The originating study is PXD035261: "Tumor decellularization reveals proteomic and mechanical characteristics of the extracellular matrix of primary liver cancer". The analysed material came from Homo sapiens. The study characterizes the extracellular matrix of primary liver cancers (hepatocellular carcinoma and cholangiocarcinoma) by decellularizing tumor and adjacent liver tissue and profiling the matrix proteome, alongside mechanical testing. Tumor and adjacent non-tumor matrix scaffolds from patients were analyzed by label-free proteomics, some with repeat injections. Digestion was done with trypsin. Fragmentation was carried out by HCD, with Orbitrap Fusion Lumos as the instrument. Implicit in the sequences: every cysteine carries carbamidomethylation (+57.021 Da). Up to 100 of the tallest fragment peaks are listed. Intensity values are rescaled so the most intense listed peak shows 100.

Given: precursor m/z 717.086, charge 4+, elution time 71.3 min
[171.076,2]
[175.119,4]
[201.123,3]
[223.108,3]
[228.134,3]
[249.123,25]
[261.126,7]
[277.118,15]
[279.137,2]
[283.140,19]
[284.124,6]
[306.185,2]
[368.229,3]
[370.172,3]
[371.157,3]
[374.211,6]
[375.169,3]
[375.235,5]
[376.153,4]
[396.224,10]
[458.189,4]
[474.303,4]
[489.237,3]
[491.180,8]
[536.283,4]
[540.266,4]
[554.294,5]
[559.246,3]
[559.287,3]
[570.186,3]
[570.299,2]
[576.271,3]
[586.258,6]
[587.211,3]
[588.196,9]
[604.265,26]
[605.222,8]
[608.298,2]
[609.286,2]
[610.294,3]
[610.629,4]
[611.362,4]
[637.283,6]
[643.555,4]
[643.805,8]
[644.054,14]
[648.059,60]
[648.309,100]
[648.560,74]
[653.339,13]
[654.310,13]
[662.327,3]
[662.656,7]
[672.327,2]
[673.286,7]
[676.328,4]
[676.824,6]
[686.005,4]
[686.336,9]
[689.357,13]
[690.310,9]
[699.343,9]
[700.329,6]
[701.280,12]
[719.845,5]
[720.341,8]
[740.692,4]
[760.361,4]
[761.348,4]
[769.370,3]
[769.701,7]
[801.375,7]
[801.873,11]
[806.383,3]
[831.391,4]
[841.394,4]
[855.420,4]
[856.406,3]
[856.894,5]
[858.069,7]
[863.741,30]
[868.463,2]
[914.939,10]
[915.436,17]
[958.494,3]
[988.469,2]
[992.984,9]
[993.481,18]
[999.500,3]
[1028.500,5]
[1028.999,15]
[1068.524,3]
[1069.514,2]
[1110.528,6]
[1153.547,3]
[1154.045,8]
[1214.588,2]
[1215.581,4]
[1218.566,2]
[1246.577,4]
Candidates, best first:
#1 FEPGQSYAGVVQYSHSQ[+0.9840]MQEHVSLR 90%
Modifications: deamidation on Q17
Monoisotopic mass: 2864.3188 Da
Protein: Collagen alpha-1(VI) chain (COL6A1, P12109)
Position in protein: 653-677
Species: Homo sapiens
Stretches of unproven order: F1-E2, G4-Q5, G9-V10, V11-Q12, S16-Q17, Q19-E20, S23-L24
Identified fragments: 648.309 [y23(4+)+i] | 648.560 [y23(4+)+2i] | 648.059 [y23(4+)] | 863.741 [y23(3+)] | 249.123 [a2] | 283.140 [internal PGQ] | 993.481 [y17(2+)] | 915.436 [y15(2+)] | 277.118 [b2] | 1028.999 [y18(2+)] | 801.873 [y13(2+)] | 686.336 [y18(3+)] | 1154.045 [y20(2+)] | 720.341 [y12(2+)] | 769.701 [y20(3+)] | 662.656 [y17(3+)] | 284.124 [internal EPG] | 676.824 [y11(2+)] | 1110.528 [y19(2+)] | 375.235 [y3] | 856.894 [y14-H2O(2+)] | 1215.581 [y10] | 831.391 [y22(3+)] | 611.362 [y5] | 740.692 [y19(3+)] | 474.303 [y4] | 610.629 [y15(3+)] | 1246.577 [y22(2+)] | 175.119 [y1] | 228.134 [internal AGV] | 370.172 [internal PGQS] | 559.246 [b5] | 999.500 [y8] | 306.185 [y5(2+)] | 608.298 [y10(2+)] | 868.463 [y7]